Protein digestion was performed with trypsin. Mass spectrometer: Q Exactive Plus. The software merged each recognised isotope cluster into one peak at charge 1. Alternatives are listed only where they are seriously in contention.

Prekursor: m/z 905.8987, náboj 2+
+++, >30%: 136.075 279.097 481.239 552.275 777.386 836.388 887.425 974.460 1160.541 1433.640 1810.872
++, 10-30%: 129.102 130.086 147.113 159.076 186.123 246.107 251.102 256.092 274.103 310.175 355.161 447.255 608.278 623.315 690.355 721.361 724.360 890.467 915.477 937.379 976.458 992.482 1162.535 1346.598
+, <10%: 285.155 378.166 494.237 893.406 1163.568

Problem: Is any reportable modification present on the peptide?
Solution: Modified: yes (carbamidomethylation on E5).

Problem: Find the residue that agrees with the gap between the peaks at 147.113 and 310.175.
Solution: The separation is 163.062, consistent with tyrosine (Y) at residue mass 163.063.

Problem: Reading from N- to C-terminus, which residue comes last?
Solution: Lysine, K.

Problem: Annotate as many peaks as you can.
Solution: 147.113 -> y(1) +K; 310.175 -> y(2) +Y; 481.239 -> y(4) +GN; 552.275 -> y(5) +A; 623.315 -> y(6) +A; 724.360 -> y(7) +T; 887.425 -> y(8) +Y; 974.460 -> y(9) +S; 1160.541 -> y(10) +W; 1346.598 -> y(11) +E[Carbamidomethyl]; 1433.640 -> y(12) +S; 279.097 -> b(2) +YD; 378.166 -> b(3) +V; 129.102 -> y(1)-H2O; 130.086 -> y(1)-NH3; 251.102 -> a(2); 246.107 -> SE[Carbamidomethyl]-CO internal; 256.092 -> SE[Carbamidomethyl]-H2O internal; 274.103 -> SE[Carbamidomethyl] internal; 136.075 -> immonium Y

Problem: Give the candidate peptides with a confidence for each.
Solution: YDVSE[Carbamidomethyl]WSYTAAGNYK (0.90)

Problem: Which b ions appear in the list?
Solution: b2 and b3.